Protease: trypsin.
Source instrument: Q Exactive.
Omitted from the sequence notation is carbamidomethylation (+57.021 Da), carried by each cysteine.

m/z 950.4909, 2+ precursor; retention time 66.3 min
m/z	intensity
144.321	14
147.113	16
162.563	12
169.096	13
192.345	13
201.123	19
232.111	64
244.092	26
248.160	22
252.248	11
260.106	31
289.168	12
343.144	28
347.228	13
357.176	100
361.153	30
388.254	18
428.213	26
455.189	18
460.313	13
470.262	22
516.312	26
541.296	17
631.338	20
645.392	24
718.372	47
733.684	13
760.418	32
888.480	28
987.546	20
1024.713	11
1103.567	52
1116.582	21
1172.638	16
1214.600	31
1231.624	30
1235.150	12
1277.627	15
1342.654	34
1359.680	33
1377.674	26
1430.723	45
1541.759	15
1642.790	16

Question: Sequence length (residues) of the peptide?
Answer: It has 17 residues.

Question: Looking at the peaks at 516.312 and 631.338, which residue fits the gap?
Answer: The residue matching the gap of 115.026 is aspartate (D), residue mass 115.027.

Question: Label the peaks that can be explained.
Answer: 357.176 b3, 1103.567 y10, 718.372 y6, 1430.723 y13, 1342.654 y12-NH3, 1359.680 y12, 1214.600 y11-NH3, 1231.624 y11, 888.480 y8, 516.312 y4, 428.213 int(DQLA), 244.092 int(DQ), 470.262 b4, 631.338 y5, 201.123 a2, 388.254 y3, 541.296 b5, 147.113 y1

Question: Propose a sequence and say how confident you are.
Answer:
* LDQLAQQSQGLSDQLQK - very high

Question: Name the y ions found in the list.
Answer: y1, y3, y4, y5, y6, y8, y10, y11, y12 and y13.